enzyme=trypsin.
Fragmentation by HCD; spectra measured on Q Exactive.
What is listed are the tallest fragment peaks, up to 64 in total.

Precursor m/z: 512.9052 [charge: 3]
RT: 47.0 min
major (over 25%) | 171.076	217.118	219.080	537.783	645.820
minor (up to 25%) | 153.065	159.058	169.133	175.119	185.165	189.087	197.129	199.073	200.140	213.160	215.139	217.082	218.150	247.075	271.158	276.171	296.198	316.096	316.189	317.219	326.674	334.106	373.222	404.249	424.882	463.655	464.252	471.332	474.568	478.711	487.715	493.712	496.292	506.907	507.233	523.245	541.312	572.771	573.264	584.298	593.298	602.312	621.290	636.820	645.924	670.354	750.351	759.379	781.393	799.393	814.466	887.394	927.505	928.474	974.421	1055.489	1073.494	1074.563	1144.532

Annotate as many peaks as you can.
{"y2 +AK": 218.150, "y3 +V": 317.219, "y4 +S": 404.249, "y5 +H": 541.312, "y5^2+": 271.158, "y6 +E": 670.354, "y7 +E": 799.393, "y8^2+ +K": 464.252, "y9 +F": 1074.563, "y9^2+": 537.783, "y10^2+ +E": 602.312, "y11^2+ +S": 645.820, "b2 +DM": 247.075, "b3 +S": 334.106, "y2-18": 200.140, "y6-18^2+": 326.674, "y7-18": 781.393, "y10-18^2+": 593.298, "y11-18^2+": 636.820, "b3-18": 316.096, "a2": 219.080, "p-18^3+": 506.907, "p-17^3+": 507.233, "int. SE-28": 189.087, "int. SE-18": 199.073, "int. SE": 217.082, "int. FK": 276.171}

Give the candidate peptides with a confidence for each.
{"DMSEFKEEHSVAK": 0.99}